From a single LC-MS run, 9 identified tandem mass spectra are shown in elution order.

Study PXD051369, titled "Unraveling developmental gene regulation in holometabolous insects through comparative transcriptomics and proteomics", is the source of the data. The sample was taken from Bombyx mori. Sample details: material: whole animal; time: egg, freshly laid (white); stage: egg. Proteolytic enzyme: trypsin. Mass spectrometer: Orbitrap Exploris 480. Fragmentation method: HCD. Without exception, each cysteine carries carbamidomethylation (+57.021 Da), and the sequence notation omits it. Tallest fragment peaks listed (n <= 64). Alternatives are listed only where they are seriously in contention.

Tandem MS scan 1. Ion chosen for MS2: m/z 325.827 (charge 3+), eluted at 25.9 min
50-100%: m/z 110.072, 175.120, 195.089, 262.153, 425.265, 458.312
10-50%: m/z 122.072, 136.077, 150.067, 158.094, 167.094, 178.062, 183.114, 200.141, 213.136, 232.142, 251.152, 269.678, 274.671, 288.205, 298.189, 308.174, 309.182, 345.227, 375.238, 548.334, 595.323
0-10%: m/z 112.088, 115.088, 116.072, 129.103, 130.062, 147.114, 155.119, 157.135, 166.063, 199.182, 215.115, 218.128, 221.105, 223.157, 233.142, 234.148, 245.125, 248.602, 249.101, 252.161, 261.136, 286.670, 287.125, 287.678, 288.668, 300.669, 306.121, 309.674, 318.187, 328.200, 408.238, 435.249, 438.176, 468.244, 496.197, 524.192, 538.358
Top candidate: DQHGYISR, very strong
Modifications: none
Observed mass: 974.459 Da
Peaks accounted for: 262.153 [y2], 175.120 [y1], 110.072 [imm(H)], 136.077 [imm(Y)], 375.238 [y3], 595.323 [y5], 158.094 [y1-NH3], 245.125 [y2-NH3], 112.088 [imm(R-NH3)], 438.176 [b4]

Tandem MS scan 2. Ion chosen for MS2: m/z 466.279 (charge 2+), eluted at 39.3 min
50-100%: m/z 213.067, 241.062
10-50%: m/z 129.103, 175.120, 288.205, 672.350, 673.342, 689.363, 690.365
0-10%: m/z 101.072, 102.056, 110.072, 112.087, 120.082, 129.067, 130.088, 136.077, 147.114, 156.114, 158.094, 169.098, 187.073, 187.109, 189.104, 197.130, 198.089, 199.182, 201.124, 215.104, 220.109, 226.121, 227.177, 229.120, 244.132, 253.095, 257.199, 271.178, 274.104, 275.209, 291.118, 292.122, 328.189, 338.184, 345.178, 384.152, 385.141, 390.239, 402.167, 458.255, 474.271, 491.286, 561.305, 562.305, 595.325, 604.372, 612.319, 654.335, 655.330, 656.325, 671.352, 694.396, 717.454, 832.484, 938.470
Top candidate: VDLITDKK, strong
Modifications: none
Observed mass: 930.543 Da
Peaks accounted for: 129.103 [y1-H2O], 491.286 [y4], 832.484 [y7], 215.104 [b2], 275.209 [y2], 717.454 [y6], 604.372 [y5], 147.114 [y1], 187.109 [a2], 130.088 [y1-NH3], 328.189 [b3], 390.239 [y3], 257.199 [y2-H2O]

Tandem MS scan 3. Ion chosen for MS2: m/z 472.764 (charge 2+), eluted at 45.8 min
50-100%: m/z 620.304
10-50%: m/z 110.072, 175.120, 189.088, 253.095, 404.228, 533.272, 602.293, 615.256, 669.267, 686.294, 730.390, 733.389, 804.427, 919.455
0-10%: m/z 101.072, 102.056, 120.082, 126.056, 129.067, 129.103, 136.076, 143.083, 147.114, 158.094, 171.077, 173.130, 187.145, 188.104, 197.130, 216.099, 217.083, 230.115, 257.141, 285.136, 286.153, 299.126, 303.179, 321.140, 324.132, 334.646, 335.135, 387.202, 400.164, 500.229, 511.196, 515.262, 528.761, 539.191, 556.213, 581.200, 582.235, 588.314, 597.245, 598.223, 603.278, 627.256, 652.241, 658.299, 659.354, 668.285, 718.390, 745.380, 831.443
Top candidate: LTAADINAR, strong
Modifications: none
Observed mass: 943.513 Da
Peaks accounted for: 175.120 [y1], 730.390 [y7], 659.354 [y6], 187.145 [a2], 197.130 [b2-H2O], 831.443 [y8], 158.094 [y1-NH3], 588.314 [y5]
Apparently also in the isolation window: NTFHDAISETQR (3+), giving 216.099 [b2], 303.179 [y2], 404.228 [y3], 500.229 [b4], 533.272 [y4], 615.256 [b5], 620.304 [y5], 686.294 [b6], 733.389 [y6], 804.427 [y7], 919.455 [y8]

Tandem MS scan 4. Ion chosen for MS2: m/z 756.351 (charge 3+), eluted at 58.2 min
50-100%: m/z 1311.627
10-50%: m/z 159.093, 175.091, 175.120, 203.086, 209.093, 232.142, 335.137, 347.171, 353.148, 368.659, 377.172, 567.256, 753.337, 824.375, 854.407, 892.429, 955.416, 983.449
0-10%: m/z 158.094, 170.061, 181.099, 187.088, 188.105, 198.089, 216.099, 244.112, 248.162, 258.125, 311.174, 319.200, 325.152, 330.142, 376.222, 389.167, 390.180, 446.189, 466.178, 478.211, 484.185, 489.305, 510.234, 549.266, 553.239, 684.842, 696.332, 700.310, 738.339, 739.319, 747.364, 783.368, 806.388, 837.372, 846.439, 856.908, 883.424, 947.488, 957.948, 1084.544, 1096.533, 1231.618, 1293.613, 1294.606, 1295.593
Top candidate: [Gln->pyro-Glu]-QPGSMATNEHFHTNNEIGATK, very strong
Modifications: cyclisation to pyroglutamate on the N-terminus
Observed mass: 2266.031 Da
Peaks accounted for: 335.137 [b4-H2O], 353.148 [b4], 209.093 [b2], 892.429 [y16 2+], 376.222 [y4], 325.152 [a4], 856.908 [y15 2+], 466.178 [b5-H2O], 1084.544 [y10], 248.162 [y2], 947.488 [y9], 181.099 [a2], 1231.618 [y11], 883.424 [y16-H2O 2+], 957.948 [y17 2+], 489.305 [y5], 806.388 [y14 2+], 684.842 [y12 2+], 319.200 [y3], 846.439 [y8], 484.185 [b5], 330.142 [int(TNN)]

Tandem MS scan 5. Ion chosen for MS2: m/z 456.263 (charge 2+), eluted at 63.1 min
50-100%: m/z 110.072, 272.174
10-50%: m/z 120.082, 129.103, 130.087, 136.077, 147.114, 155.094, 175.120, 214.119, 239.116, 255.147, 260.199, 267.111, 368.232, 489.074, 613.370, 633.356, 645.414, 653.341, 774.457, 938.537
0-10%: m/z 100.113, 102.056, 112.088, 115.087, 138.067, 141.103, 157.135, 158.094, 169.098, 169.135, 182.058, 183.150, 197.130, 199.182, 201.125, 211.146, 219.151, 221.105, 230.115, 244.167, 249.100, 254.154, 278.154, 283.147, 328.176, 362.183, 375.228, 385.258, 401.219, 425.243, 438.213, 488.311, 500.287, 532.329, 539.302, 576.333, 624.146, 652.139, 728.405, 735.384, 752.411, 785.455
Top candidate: HELFPIR, very strong
Modifications: none
Observed mass: 910.511 Da
Peaks accounted for: 110.072 [imm(H)], 120.082 [imm(F)], 175.120 [y1], 774.457 [y6], 645.414 [y5], 267.111 [b2], 239.116 [a2], 368.232 [y3-NH3], 532.329 [y4], 385.258 [y3], 112.088 [imm(R-NH3)], 362.183 [b3-H2O], 158.094 [y1-NH3], 249.100 [b2-H2O], 102.056 [imm(E)]
Apparently also in the isolation window: VNGRPLDLVEPR (3+), giving 214.119 [b2], 272.174 [y2], 401.219 [y3], 500.287 [y4], 613.370 [y5], 752.411 [b7], 938.537 [y8]

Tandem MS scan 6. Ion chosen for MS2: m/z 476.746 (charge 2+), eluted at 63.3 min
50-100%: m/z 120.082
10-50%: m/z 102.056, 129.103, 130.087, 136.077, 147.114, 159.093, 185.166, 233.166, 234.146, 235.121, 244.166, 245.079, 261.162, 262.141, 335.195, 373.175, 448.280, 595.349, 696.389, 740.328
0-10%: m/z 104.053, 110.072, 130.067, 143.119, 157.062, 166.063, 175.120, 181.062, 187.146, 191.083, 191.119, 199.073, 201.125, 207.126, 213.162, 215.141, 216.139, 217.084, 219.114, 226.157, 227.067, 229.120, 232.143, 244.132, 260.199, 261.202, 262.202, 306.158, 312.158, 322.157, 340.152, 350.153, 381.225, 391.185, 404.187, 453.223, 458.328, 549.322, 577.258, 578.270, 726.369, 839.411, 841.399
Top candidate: LVYWEDK, very strong
Modifications: none
Observed mass: 951.477 Da
Peaks accounted for: 185.166 [a2], 147.114 [y1], 129.103 [y1-H2O], 136.077 [imm(Y)], 740.328 [y5], 102.056 [imm(E)], 373.175 [y3-H2O], 262.141 [y2], 130.087 [y1-NH3], 159.093 [imm(W)], 577.258 [y4], 391.185 [y3], 213.162 [b2], 839.411 [y6], 244.132 [y2-H2O]

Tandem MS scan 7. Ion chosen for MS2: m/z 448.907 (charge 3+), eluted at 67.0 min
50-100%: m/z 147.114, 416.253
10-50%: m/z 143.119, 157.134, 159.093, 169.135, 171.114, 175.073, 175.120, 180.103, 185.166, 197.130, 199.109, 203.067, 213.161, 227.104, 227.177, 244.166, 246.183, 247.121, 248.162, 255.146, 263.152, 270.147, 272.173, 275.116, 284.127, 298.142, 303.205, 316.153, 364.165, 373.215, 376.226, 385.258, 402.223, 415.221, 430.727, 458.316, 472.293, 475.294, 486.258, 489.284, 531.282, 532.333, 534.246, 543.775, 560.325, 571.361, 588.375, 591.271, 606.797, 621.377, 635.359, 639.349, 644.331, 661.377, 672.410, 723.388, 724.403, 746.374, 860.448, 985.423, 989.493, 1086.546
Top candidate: DSLVAISQDPATK, very strong
Modifications: none
Observed mass: 1343.699 Da
Peaks accounted for: 147.114 [y1], 416.253 [y4], 746.374 [y7], 298.142 [b3-H2O], 248.162 [y2], 316.153 [b3], 415.221 [b4], 531.282 [y5], 175.073 [a2], 486.258 [b5], 270.147 [int(PAT)], 203.067 [b2], 284.127 [int(DPA)]

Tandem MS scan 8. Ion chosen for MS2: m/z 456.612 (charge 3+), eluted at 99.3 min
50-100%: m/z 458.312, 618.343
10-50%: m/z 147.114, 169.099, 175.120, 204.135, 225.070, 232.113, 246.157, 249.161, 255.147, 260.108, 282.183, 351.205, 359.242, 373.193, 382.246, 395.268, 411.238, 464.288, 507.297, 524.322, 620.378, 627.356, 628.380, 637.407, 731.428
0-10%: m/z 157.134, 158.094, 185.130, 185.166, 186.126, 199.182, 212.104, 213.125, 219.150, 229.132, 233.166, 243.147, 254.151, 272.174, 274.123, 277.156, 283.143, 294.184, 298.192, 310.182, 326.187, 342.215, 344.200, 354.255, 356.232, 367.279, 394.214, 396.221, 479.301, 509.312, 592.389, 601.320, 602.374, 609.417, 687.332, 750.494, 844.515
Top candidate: KNPALILCVLAR, very strong
Modifications: only the fixed ones
Observed mass: 1366.814 Da
Peaks accounted for: 618.343 [y5], 458.312 [y4], 524.322 [b5], 359.242 [y3], 731.428 [y6], 637.407 [b6], 175.120 [y1], 282.183 [int(PAL)], 507.297 [b5-NH3], 395.268 [int(PALI)], 246.157 [y2], 232.113 [int(CV-CO)], 260.108 [int(CV)], 169.099 [int(PA)], 411.238 [b4], 373.193 [int(LCV)], 274.123 [int(LC)], 283.143 [int(NPA)], 342.215 [y3-NH3], 158.094 [y1-NH3], 229.132 [y2-NH3], 212.104 [int(NP)], 254.151 [b5-NH3 2+], 750.494 [b7], 157.134 [int(AL-CO)], 185.130 [int(AL)], 243.147 [b2], 601.320 [y5-NH3], 394.214 [b4-NH3], 479.301 [y8 2+], 844.515 [y7]

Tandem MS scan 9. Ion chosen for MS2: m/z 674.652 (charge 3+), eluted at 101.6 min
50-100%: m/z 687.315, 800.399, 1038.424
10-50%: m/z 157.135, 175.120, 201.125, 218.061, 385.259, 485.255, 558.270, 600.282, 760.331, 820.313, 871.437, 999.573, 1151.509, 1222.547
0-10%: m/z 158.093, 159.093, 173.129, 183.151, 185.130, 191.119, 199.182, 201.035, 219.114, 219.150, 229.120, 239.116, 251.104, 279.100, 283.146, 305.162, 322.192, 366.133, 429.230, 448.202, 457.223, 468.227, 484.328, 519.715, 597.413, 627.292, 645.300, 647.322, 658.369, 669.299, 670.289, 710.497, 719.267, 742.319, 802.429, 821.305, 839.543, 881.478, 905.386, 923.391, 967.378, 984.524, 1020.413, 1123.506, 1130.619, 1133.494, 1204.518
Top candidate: AFTHTSDYDLAISDYFR, very strong
Modifications: none
Observed mass: 2020.934 Da
Peaks accounted for: 687.315 [y5], 1038.424 [b9], 800.399 [y6], 485.255 [y3], 871.437 [y7], 175.120 [y1], 600.282 [y4], 760.331 [b7], 1151.509 [b10], 157.135 [int(LA-CO)], 1222.547 [b11], 201.125 [int(IS)], 558.270 [b5], 305.162 [y2-NH3], 191.119 [a2], 1020.413 [b9-H2O], 457.223 [b4], 923.391 [b8], 519.715 [b9 2+], 239.116 [int(TH)], 185.130 [int(LA)], 366.133 [int(SDY)], 322.192 [y2], 158.093 [y1-NH3], 984.524 [y8], 279.100 [int(DY)], 173.129 [int(IS-CO)], 742.319 [b7-H2O], 229.120 [int(DL)], 645.300 [b6], 468.227 [y3-NH3], 219.114 [b2], 429.230 [a4], 627.292 [b6-H2O], 905.386 [b8-H2O], 670.289 [y5-NH3], 251.104 [int(DY-CO)], 1123.506 [a10], 669.299 [y5-H2O], 1133.494 [b10-H2O]